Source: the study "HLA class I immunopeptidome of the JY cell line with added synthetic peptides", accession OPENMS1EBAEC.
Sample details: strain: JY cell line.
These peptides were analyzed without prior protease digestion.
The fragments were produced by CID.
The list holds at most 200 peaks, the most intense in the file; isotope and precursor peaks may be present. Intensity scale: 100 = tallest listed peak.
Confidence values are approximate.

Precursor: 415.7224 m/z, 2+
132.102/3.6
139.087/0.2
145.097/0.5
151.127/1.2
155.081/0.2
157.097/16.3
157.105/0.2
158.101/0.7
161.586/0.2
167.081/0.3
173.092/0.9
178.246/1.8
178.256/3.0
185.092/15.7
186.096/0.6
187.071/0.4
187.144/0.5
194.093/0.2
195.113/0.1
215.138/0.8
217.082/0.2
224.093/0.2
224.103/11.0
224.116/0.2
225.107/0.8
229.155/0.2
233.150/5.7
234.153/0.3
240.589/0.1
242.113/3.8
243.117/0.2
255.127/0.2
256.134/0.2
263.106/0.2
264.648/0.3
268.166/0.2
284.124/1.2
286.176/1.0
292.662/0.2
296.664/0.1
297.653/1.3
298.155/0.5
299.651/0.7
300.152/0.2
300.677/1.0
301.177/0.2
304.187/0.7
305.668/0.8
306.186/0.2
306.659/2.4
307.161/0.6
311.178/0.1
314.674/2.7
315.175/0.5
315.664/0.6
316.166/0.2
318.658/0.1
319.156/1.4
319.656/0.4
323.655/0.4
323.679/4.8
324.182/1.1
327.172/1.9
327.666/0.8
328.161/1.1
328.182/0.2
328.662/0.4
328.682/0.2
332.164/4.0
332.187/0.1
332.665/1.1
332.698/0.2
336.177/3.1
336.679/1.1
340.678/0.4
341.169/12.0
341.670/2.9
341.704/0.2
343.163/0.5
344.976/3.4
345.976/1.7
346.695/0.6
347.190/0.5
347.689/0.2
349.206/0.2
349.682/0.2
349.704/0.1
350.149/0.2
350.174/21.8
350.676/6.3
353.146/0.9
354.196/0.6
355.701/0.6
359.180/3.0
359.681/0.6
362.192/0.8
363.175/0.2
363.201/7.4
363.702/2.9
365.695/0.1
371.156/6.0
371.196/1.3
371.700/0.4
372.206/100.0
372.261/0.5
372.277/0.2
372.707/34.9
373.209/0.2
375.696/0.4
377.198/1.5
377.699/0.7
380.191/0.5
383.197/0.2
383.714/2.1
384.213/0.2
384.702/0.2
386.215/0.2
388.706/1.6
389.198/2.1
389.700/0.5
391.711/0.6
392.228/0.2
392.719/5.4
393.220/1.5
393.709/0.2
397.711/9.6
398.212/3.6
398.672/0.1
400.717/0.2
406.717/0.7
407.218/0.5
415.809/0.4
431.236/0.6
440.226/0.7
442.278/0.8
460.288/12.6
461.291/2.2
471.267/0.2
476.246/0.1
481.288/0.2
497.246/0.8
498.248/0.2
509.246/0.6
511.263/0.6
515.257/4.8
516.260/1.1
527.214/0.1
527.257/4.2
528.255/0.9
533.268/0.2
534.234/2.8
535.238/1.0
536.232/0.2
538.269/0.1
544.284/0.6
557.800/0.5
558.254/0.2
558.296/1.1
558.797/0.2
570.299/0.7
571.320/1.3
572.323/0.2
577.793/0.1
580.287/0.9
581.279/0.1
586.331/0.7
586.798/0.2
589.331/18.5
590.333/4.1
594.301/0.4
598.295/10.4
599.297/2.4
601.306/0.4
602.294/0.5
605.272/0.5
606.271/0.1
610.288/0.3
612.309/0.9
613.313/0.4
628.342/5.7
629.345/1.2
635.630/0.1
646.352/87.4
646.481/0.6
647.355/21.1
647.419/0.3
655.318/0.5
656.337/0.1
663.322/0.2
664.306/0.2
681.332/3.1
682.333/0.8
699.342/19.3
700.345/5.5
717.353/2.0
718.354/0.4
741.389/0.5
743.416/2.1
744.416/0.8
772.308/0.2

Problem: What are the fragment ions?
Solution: 132.102 [y1]; 233.150 [y2]; 304.187 [y3]; 460.288 [y4]; 589.331 [y5]; 646.352 [y6]; 323.679 [y6²⁺]; 372.206 [y7²⁺]; 185.092 [b2]; 242.113 [b3]; 371.156 [b4]; 527.257 [b5]; 598.295 [b6]; 299.651 [b6²⁺]; 699.342 [b7]; 350.174 [b7²⁺]; 215.138 [y2-H2O]; 286.176 [y3-H2O]; 442.278 [y4-H2O]; 571.320 [y5-H2O]; 628.342 [y6-H2O]; 314.674 [y6-H2O²⁺]; 363.201 [y7-H2O²⁺]; 167.081 [b2-H2O]; 224.103 [b3-H2O]; 353.146 [b4-H2O]; 509.246 [b5-H2O]; 255.127 [b5-H2O²⁺]; 580.287 [b6-H2O]; 681.332 [b7-H2O]; 341.169 [b7-H2O²⁺]; 157.097 [a2]; 343.163 [a4]; 570.299 [a6]; 406.717 [p-H2O²⁺]; 145.097 [int. AT-CO]; 155.081 [int. PG]; 173.092 [int. AT]; 187.071 [int. GE]; 284.124 [int. PGE]; 440.226 [int. PGER]; 511.263 [int. PGERA]; 612.309 [int. PGERAT]; 158.101 [a2 13C]; 186.096 [b2 13C]; 225.107 [b3-H2O 13C]; 234.153 [y2 13C]; 243.117 [b3 13C]; 300.152 [b6²⁺ 13C]; 315.175 [y6-H2O²⁺ 13C]; 324.182 [y6²⁺ 13C]; 341.670 [b7-H2O²⁺ 13C]; 350.676 [b7²⁺ 13C]; 363.702 [y7-H2O²⁺ 13C]; 372.707 [y7²⁺ 13C]; 373.209 [y7²⁺ 13C2]; 407.218 [p-H2O²⁺ 13C]; 461.291 [y4 13C]; 572.323 [y5-H2O 13C]; 590.333 [y5 13C]; 599.297 [b6 13C]; 613.313 [int. PGERAT 13C]; 629.345 [y6-H2O 13C]; 647.355 [y6 13C]; 682.333 [b7-H2O 13C]; 700.345 [b7 13C]

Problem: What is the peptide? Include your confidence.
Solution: {"SPGERATL": "almost certain"}

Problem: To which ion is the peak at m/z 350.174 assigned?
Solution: The annotation at m/z 350.174 is b7²⁺, which stands for the first 7 residues (SPGERAT), charge 2+.